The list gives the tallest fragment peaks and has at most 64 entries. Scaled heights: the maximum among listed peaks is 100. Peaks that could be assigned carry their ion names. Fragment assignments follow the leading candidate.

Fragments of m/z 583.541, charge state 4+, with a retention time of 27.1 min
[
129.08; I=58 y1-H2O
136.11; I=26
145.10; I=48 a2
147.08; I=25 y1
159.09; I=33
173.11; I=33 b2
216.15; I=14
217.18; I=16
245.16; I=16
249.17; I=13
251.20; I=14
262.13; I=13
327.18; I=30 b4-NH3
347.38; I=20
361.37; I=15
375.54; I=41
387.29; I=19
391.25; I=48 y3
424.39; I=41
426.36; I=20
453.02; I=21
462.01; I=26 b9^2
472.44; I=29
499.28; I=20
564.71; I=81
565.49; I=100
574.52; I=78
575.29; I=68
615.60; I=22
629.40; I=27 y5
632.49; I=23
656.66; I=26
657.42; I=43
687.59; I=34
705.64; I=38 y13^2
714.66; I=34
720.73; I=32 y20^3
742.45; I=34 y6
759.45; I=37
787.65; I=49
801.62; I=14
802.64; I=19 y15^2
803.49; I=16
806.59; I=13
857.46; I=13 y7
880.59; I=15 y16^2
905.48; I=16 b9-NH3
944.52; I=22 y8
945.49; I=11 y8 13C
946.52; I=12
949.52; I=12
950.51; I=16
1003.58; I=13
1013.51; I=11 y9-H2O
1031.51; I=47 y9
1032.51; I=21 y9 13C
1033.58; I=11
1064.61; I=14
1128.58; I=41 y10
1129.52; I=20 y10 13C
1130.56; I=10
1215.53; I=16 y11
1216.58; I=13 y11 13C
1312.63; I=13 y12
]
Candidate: ATGNDLRPPPPSPSSDLTHPM(+15.99)K (almost certain, 99%)
Modified residues: oxidation on M21
Calculated mass: 2330.1325 Da
Explained intensity: 38%
Cleavages seen: 14 of 21
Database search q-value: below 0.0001
Source protein: Ubiquitin carboxyl-terminal hydrolase 36 (USP36, Q9P275)
Protein's organism: Homo sapiens
Observed mass: 2330.135 Da
Order not shown by the fragments: A1-T2, G3-L6, T18-H19, P20-M21

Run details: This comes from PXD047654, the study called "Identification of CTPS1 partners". This sample is of Homo sapiens origin. Experimental condition: strain: HEK293T; material: cells; extract: GFP-Trap immunoprecipitate, on-bead tryptic digest. Protease used: trypsin. Fragmentation by HCD; spectra measured on Orbitrap Fusion. Fragment m/z values are accurate only to about 0.5.